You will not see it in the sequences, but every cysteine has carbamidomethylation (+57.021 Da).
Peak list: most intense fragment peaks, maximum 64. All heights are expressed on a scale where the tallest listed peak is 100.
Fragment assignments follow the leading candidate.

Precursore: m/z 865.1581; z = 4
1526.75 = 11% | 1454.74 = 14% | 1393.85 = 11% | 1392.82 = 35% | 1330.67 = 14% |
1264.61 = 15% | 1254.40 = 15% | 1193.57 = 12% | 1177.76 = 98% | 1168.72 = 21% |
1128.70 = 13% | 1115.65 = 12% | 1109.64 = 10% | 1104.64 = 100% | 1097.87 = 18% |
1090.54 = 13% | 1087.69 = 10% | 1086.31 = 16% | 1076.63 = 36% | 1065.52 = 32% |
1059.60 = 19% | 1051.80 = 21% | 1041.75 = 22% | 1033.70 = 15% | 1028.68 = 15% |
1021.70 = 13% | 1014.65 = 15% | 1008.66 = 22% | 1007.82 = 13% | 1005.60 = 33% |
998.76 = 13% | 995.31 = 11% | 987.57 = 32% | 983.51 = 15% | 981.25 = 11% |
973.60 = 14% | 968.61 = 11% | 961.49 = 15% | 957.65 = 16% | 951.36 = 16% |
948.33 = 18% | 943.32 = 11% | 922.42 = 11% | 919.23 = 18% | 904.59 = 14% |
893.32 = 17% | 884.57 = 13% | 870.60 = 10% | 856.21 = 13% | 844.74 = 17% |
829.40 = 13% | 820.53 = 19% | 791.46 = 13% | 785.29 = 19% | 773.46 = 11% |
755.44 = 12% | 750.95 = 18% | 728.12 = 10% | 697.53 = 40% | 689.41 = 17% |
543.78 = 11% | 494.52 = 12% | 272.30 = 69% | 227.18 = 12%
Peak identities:
272.30  y2 +PR
689.41  y6
820.53  y7 +M
951.36  y8 +M
1065.52  y9 +N
1193.57  y10 +K
1264.61  y11 +A
1526.75  y13 +FD
829.40  y14 2+ +M
893.32  y15 2+ +Q
1177.76  y20 2+
791.46  b7
904.59  b8 +L
1005.60  b9 +T
1104.64  b10 +V
1330.67  b12 +PE
1097.87  b19 2+
1254.40  b22 2+ +AKN
1168.72  y20-H2O 2+
987.57  b9-H2O
1087.69  b10-NH3
1076.63  a10
957.65  y16 2+ or b17-H2O 2+
Assignment: GSQQYRALTVPELTQQMFDAKNMMAACDPR 99%
Monoisotopic mass: 3456.6047 Da
Backbone bonds with an ion: 15 of 29
Measured neutral mass: 3456.603 Da

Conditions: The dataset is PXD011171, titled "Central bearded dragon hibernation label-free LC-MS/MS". Sample source (organism): Pogona vitticeps. Proteins were cut into peptides with trypsin. Source instrument: Orbitrap Fusion Lumos. Fragments were measured at unit resolution, so match them within 0.5 m/z.